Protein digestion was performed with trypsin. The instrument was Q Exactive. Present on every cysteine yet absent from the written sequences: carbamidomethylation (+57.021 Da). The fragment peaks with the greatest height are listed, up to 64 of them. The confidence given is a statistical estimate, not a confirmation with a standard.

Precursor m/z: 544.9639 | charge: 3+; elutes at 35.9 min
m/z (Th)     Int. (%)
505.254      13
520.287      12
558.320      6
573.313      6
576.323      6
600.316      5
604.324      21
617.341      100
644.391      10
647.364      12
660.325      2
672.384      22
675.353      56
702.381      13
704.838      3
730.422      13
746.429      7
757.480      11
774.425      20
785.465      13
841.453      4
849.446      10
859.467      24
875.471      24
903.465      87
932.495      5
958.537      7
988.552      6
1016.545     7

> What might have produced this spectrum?
RGSGFVAVEIPFTPR
Probability correct: 0.90

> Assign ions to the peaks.
617.341 -> y5; 903.465 -> b9; 675.353 -> b7; 875.471 -> a9; 859.467 -> y7; 604.324 -> b6; 774.425 -> b8; 730.422 -> y6; 505.254 -> b5; 647.364 -> a7; 520.287 -> y4; 1016.545 -> b10; 746.429 -> a8; 958.537 -> y8; 576.323 -> a6; 988.552 -> a10; 600.316 -> y5-NH3; 841.453 -> y7-H2O

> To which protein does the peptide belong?
Chaperone protein ClpC1, chloroplastic (CLPC1, Q9FI56), residues 162 to 176 (shared; other genes: 4).

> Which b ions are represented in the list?
b5, b6, b7, b8, b9 and b10.

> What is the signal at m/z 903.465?
m/z 903.465 is labelled b9, which refers to the first 9 residues (RGSGFVAVE), charge 1+.

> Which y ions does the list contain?
y4, y5, y6, y7 and y8.